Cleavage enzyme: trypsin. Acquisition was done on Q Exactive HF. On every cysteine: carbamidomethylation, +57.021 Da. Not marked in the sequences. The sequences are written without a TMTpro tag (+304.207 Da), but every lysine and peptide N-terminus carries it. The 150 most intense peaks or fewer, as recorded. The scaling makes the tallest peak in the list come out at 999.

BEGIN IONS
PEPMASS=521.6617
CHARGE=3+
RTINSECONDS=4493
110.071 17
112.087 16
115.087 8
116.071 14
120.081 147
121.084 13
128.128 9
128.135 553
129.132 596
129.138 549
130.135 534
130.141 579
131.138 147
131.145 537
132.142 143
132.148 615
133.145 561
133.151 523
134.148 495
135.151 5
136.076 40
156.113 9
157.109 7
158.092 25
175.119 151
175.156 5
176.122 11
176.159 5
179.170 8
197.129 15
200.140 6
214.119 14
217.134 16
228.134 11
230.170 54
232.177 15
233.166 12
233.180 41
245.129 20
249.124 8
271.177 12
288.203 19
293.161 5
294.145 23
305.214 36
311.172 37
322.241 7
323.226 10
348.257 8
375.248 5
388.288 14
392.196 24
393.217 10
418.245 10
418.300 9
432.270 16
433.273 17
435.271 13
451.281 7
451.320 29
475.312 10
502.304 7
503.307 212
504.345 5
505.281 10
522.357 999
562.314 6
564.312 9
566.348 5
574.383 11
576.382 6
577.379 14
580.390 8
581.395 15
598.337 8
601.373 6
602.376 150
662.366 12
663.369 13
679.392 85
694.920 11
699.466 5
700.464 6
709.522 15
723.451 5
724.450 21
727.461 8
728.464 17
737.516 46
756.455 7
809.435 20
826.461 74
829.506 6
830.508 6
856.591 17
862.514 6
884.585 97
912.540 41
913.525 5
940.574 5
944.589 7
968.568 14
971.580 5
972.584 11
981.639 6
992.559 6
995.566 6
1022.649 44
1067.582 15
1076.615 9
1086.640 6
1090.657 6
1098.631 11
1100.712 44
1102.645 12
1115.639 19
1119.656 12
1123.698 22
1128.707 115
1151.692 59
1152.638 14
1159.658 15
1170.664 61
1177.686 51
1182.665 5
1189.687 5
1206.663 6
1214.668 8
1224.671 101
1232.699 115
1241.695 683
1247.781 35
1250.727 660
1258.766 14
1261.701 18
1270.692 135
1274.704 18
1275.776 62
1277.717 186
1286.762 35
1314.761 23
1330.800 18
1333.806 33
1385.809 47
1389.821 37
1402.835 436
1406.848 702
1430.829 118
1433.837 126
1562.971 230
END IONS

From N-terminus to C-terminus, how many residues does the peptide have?
The peptide has 7 residues.

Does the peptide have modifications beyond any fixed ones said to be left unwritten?
No, there is none to report.

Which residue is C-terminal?
Arginine (R)

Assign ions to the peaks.
175.119 y1, 288.203 y2, 435.271 y3, 679.392 y5, 826.461 y6, 737.516 b1, 884.585 b2, 981.639 b3, 1128.707 b4, 1275.776 b5, 157.109 y1-H2O, 158.092 y1-NH3, 271.177 y2-NH3, 418.245 y3-NH3, 662.366 y5-NH3, 809.435 y6-NH3, 709.522 a1, 856.591 a2, 1100.712 a4, 1247.781 a5, 1562.971 precursor, 112.087 imm. R-NH3, 120.081 imm. F, 305.214 intact tag, 128.128 reporter ion, 128.135 reporter ion, 129.132 reporter ion, 129.138 reporter ion, 130.135 reporter ion, 130.141 reporter ion, 131.138 reporter ion, 131.145 reporter ion, 132.142 reporter ion, 132.148 reporter ion, 133.145 reporter ion, 133.151 reporter ion, 134.148 reporter ion, 135.151 reporter ion, 121.084 imm. F M+1, 176.122 y1 M+1

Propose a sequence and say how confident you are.
KFPFFLR (near certain)

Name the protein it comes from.
Dedicator of cyto-kinesis 3 (Dock3, F1M4N6), residues 1363 to 1369 (not unique: other genes encoding it, 1).

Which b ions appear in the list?
b1, b2, b3, b4 and b5.

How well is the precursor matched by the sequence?
Error +0.2 ppm vs. calculated m/z 521.6616.